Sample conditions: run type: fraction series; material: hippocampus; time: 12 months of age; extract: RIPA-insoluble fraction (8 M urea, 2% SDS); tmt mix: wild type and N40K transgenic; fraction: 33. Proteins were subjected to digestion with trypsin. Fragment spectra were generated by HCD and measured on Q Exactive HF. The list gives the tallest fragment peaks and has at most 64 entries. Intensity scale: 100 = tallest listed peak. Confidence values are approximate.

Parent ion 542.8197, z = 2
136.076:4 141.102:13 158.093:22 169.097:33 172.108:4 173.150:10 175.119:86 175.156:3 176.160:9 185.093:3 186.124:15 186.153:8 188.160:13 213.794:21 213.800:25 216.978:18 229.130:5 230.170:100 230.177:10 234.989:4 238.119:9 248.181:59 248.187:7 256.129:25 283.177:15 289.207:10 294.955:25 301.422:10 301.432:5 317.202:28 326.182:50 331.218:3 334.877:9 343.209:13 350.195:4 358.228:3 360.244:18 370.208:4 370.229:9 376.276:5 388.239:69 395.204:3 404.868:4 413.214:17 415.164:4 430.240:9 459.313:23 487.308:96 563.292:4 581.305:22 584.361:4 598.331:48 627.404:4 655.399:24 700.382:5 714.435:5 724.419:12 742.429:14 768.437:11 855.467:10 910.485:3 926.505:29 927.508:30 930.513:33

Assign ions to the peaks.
{"y1 +R": 175.119, "y3 +PA": 343.209, "y4 +S": 430.240, "y6 +PA": 598.331, "y8 +AV": 768.437, "b1 +[+229.1629]-S": 317.202, "b2 +A": 388.239, "b3 +V": 487.308, "b4 +P": 584.361, "b5 +A": 655.399, "b6 +S": 742.429, "y1-NH3": 158.093, "y2-NH3": 229.130, "y3-NH3": 326.182, "y4-NH3": 413.214, "y6-NH3": 581.305, "b2-H2O": 370.229, "b6-H2O": 724.419, "a1": 289.207, "a2": 360.244, "a3": 459.313, "a5": 627.404, "a6": 714.435, "PA-CO internal": 141.102, "PA internal": 169.097, "SP internal": 185.093, "PAS-H2O internal": 238.119, "PAS internal": 256.129, "intact tag": 230.170}

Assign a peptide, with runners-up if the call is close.
[+229.1629]-SAVPASPAR
How sure: almost certain
Lower-ranked matches: none close

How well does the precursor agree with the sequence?
The calculated m/z is 542.8193, so the error is +0.8 ppm.

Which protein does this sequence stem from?
Distal membrane-arm assembly complex protein 1 (Dmac1, Q9CQ00), residues 31 to 39.